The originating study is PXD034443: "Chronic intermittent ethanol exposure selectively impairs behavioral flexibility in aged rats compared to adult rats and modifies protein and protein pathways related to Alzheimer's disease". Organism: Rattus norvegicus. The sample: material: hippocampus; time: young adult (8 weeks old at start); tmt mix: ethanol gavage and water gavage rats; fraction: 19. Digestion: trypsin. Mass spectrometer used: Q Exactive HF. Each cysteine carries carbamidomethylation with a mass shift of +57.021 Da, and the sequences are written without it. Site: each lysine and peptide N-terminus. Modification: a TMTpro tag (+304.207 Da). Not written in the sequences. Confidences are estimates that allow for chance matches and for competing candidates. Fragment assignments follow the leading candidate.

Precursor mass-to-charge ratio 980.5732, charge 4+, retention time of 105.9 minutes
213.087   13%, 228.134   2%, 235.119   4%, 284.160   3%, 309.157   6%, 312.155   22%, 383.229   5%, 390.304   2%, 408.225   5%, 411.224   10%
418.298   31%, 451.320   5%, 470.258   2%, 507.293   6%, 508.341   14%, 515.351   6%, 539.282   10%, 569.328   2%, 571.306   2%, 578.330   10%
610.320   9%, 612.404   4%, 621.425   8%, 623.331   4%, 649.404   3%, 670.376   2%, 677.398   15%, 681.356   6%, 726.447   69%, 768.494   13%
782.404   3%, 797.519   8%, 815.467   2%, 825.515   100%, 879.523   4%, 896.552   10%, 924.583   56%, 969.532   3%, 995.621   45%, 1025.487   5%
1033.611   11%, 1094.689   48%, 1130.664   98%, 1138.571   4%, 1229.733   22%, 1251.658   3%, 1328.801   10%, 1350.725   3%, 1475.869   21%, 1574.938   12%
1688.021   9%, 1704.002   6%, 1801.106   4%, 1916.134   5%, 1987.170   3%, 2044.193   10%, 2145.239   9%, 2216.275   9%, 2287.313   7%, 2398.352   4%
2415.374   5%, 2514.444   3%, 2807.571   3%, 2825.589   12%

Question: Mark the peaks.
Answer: y1 +K = 451.32, y2 +G = 508.34, y3 +I = 621.43, y4 +F = 768.49, y5 +Q = 896.55, y6 +H = 1033.61, y7 +P = 1130.66, y8 +V = 1229.73, y9 +V = 1328.80, y10 +F = 1475.87, y11 +V = 1574.94, y12 +L = 1688.02, y13 +I = 1801.11, y14 +D = 1916.13, y15 +A = 1987.17, y16 +G = 2044.19, y17 +T = 2145.24, y18 +A = 2216.28, y19 +A = 2287.31, y20 +Q = 2415.37, y21 +V = 2514.44, y24 +PDV = 2825.59, b1 +L = 418.30, b2 +P = 515.35, b3 +P = 612.40, b4 +N = 726.45, b5 +V = 825.52, b6 +V = 924.58, b7 +A = 995.62, b8 +V = 1094.69, b14 = 1704.00, y5-NH3 = 879.52, y20-NH3 = 2398.35, y24-H2O = 2807.57, a1 = 390.30, a5 = 797.52, internal-PD = 213.09, internal-VQ = 228.13, internal-PH = 235.12, internal-PPN = 309.16, internal-VPD = 312.16, internal-PPNV = 408.23, internal-VPDV = 411.22, internal-PPNVV = 507.29, internal-PDVVQ = 539.28, internal-PPNVVA = 578.33, internal-PDVVQA = 610.32, internal-PHQFI = 623.33

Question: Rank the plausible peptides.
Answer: LPPNVVAVPDVVQAATGADILVFVVPHQFIGK [secure, 99%]

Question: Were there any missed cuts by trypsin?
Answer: There are none.

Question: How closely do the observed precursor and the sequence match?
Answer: Taking 980.5731 as the calculated m/z, the error equals +0.1 ppm.

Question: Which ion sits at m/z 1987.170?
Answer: The peak at m/z 1987.170 belongs to y15, i.e. the last 15 residues (ADILVFVVPHQFIGK), charge 1+.